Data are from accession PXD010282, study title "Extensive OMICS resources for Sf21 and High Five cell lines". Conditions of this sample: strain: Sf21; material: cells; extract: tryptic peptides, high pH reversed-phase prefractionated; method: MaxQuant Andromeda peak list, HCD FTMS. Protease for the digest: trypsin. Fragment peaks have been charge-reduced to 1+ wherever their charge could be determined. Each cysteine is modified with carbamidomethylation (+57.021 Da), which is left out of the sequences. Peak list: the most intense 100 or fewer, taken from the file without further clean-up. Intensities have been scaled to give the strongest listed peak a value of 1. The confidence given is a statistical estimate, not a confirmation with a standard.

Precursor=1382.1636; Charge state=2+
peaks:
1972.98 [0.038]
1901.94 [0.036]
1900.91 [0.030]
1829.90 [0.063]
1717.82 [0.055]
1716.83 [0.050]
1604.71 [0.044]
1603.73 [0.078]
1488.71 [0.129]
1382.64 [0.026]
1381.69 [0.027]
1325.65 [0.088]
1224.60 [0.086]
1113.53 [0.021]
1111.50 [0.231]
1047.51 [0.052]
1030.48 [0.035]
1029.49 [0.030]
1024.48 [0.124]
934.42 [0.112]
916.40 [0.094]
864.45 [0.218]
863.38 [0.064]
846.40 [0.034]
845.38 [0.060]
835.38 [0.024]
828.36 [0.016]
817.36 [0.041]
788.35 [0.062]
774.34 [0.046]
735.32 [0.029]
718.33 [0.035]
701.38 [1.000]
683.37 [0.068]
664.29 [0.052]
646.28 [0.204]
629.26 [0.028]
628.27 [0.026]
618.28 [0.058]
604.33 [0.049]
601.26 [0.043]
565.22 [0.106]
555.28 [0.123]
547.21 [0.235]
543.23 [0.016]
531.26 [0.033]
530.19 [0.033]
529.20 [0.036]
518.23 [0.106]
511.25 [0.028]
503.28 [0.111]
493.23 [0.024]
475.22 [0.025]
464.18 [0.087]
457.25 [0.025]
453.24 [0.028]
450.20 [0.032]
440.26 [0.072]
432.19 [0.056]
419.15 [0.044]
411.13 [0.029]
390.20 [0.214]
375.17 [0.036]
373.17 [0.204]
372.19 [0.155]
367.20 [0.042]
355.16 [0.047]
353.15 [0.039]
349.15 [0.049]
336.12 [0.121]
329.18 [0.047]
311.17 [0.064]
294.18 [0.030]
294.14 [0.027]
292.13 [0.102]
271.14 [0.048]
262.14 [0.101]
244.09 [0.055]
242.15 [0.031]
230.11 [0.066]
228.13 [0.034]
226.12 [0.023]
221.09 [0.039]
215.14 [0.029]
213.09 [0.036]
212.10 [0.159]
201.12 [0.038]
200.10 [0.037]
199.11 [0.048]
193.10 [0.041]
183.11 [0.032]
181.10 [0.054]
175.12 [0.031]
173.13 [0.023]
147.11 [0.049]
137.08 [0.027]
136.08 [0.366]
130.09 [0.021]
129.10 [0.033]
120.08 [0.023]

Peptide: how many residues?
A total of 24 residues.

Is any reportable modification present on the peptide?
No, none.

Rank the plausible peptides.
DGYQTVQAALLDYTLSCYPTIQDK (very strong, 99%)

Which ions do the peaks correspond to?
129.10 -> y1-H2O; 130.09 -> y1-NH3; 136.08 -> Y immonium; 137.08 -> Y immonium+i; 147.11 -> y1; 173.13 -> int TV-CO; 181.10 -> int PT-H2O; 183.11 -> int TV-H2O; 193.10 -> int GY-CO; 199.11 -> int PT; 200.10 -> int QA; 201.12 -> int TV; 212.10 -> int QT-H2O; 215.14 -> int TL; 221.09 -> int GY; 228.13 -> int VQ; 230.11 -> int QT; 242.15 -> int IQ; 244.09 -> int QD; 262.14 -> y2; 271.14 -> int QAA; 292.13 -> int YQ; 311.17 -> int QTV-H2O; 329.18 -> int QTV; 336.12 -> b3; 349.15 -> int GYQ; 372.19 -> y3-H2O; 373.17 -> y3-NH3; 390.20 -> y3; 411.13 -> int SCY; 450.20 -> int GYQT; 464.18 -> b4; 503.28 -> y4; 547.21 -> b5-H2O; 555.28 -> int PTIQD; 565.22 -> b5; 604.33 -> y5; 646.28 -> b6-H2O; 664.29 -> b6; 683.37 -> y6-H2O; 701.38 -> y6; 774.34 -> b7-H2O; 845.38 -> b8-H2O; 863.38 -> b8; 864.45 -> y7; 916.40 -> b9-H2O; 934.42 -> b9; 1024.48 -> y8; 1029.49 -> b10-H2O; 1030.48 -> b10-NH3; 1047.51 -> b10; 1111.50 -> y9; 1224.60 -> y10; 1325.65 -> y11; 1488.71 -> y12; 1603.73 -> y13; 1716.83 -> y14; 1829.90 -> y15; 1900.91 -> y16

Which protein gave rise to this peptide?
Nuclear hormone receptor FTZ-F1 (LOC118267427, A0A9R0EIU8, Spodoptera frugiperda), residues 465 to 488; it is shared, with other genes numbering 1.